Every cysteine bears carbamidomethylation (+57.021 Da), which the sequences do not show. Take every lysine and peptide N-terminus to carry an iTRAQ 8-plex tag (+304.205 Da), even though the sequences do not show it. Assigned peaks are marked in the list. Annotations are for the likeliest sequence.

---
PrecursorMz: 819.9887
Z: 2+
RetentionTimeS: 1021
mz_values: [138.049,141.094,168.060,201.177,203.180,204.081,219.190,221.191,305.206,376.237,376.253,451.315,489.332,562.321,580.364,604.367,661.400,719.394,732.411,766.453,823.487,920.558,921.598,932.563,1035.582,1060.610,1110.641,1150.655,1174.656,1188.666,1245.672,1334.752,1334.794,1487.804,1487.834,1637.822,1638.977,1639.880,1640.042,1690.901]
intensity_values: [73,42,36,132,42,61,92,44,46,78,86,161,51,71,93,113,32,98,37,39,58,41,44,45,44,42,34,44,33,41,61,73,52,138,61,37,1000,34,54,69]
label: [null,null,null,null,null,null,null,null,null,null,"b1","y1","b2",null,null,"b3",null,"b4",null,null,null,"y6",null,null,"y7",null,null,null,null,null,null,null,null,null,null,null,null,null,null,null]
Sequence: AIDN(+0.98)AEGLVK
Conf.: firm, 98%
Close rivals: nothing close
Calculated monoisotopic mass: 1637.9450 Da; Error: +10.9 ppm; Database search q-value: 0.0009; Observed mass: 1637.963 Da; Residues the ladder does not order: A5-V9

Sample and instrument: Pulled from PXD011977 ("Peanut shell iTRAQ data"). This one is from Arachis hypogaea. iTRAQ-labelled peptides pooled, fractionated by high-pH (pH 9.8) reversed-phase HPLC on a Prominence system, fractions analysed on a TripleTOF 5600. Experimental condition: run type: fraction series; material: shell; extract: high-pH reversed-phase peptide fraction; itraq channels: mixed treatment conditions. The peptides come from proteins digested with trypsin. The mass spectrometer used for acquisition was TripleTOF 5600.